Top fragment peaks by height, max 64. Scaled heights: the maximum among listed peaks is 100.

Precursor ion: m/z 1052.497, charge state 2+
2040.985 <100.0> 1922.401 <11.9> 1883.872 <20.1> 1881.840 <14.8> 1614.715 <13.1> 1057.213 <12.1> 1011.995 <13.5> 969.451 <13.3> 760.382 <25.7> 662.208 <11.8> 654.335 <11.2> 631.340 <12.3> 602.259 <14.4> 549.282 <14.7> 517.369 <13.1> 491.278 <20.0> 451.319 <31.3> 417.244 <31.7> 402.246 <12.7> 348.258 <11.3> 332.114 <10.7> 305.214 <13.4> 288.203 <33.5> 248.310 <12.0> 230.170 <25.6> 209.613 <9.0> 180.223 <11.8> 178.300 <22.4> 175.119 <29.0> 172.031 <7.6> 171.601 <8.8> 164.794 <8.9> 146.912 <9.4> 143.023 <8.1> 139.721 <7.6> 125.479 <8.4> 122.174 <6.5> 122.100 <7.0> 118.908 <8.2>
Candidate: [TMTpro]-GEYGNSGIM[Oxidation]DEVDELR
Assignment confidence: almost certain, 99%
Next best: -
Mods: a TMTpro tag on the N-terminus and oxidation on M9
Elemental formula: C81[13C]7H139N21[15N]2O34S
Theoretical neutral mass: 2102.9751 Da
Taxon: Mus musculus
Residues the ladder does not order: G1-E2, G4-G7, I8-D10, V12-D13
Assignments: 175.12 -> y1, 288.20 -> y2, 305.21 -> whole tag, 417.24 -> y3, 491.28 -> b2, 631.34 -> y5, 654.34 -> b3, 760.38 -> y6, 969.45 -> b7

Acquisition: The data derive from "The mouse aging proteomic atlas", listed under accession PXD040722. The sample comes from Mus musculus. Sample conditions: strain: C57BL/6J; genotype: wild type; mixed in run: ages 6, 15, 24 and 30 months. For digestion, trypsin was used. Data acquired on Orbitrap Fusion Lumos.